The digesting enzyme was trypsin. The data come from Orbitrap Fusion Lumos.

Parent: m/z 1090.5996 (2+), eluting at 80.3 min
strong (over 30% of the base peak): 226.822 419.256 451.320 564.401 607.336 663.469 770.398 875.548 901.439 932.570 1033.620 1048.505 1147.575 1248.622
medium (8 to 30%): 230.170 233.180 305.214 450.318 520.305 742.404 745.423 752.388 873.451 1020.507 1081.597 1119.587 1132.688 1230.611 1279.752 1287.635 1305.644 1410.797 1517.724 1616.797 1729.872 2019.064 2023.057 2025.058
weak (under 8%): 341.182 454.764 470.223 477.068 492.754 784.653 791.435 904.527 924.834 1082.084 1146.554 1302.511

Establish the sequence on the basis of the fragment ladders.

With a charge of 2+, the precursor at m/z 1090.5996 amounts to 2179.185 Da as a neutral molecule.

y series read C-terminus first; origin at water plus a proton (19.018):
y1 451.320: +432.302 = K(+304.21)
y2 564.401: +113.081 = L/I
y3 663.469: +99.068 = V
y5 875.548: +212.079 = possibly D + P
y6 932.570: +57.022 = G
y7 1033.620: +101.050 = T
y8 1132.688: +99.068 = V
y9 1279.752: +147.064 = F
y10 1410.797: +131.045 = M
Going from the last y ion to the whole peptide (MH+): 769.39 = residues not identified by this step

b ions read from the N-terminal end; the starting point is a proton (1.007):
b1 419.256: +418.249 = N with the terminal +304.21
b2 520.305: +101.049 = T
b3 607.336: +87.031 = S
b4 770.398: +163.062 = Y
b5 901.439: +131.041 = M
b6 1048.505: +147.066 = F
b7 1147.575: +99.070 = V
b8 1248.622: +101.047 = T
b9 1305.644: +57.022 = G
b11 1517.724: +212.080 = possibly D + P
b12 1616.797: +99.073 = V
b13 1729.872: +113.075 = L/I
Last b ion to whole peptide (MH+, less water): 432.31 = K(+304.21)

So far the sequence reads (tmtpro)-NTSYMFVTG[212.080]VLK(tmtpro), with masses in place of the unread parts. Each L may be isoleucine.

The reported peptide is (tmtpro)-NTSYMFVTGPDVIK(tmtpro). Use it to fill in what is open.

Gap 212.080 -> PD (212.080)
The whole peptide comes to 2179.184 Da, against 2179.185 measured.

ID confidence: 99%
Peak assignments: tag ion (305.21), b1 (419.26), y1 (451.32), b2 (520.31), y2 (564.40), b3 (607.34), y3 (663.47), a4 (742.40), b4-H2O (752.39), b4 (770.40), y5 (875.55), b5 (901.44), y6 (932.57), a6 (1020.51), y7 (1033.62), b6 (1048.51), prec-H2O++ (1081.60), prec-NH3++ (1082.08), a7 (1119.59), y8 (1132.69), b7 (1147.58), b8-H2O (1230.61), b8 (1248.62), y9 (1279.75), b9-H2O (1287.64), b9 (1305.64), y10 (1410.80), b11 (1517.72), b12 (1616.80), b13 (1729.87)